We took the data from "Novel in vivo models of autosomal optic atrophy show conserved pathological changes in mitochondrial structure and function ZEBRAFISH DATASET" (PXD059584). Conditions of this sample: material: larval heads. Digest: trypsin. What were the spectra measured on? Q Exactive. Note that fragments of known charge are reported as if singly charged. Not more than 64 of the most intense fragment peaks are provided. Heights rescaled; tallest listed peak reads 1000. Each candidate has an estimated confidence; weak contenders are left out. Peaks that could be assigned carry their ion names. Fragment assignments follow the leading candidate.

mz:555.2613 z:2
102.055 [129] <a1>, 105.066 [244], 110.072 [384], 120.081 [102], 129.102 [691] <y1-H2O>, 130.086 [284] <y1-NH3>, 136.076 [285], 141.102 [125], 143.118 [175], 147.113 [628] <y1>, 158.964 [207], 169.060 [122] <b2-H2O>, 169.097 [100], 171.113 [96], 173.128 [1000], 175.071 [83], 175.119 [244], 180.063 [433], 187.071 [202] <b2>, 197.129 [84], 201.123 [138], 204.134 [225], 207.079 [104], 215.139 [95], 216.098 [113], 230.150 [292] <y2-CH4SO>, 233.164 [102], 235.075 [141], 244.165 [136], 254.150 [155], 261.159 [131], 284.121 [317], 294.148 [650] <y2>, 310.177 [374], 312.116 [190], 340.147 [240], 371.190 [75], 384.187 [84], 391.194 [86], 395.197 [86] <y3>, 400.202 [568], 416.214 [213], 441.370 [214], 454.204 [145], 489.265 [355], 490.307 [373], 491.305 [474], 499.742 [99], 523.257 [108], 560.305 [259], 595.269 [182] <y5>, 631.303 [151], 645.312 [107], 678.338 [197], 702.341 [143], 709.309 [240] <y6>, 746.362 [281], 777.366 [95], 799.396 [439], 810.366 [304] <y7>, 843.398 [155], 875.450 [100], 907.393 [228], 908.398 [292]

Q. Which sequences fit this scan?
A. EGITNEATM(+15.99)K (99%)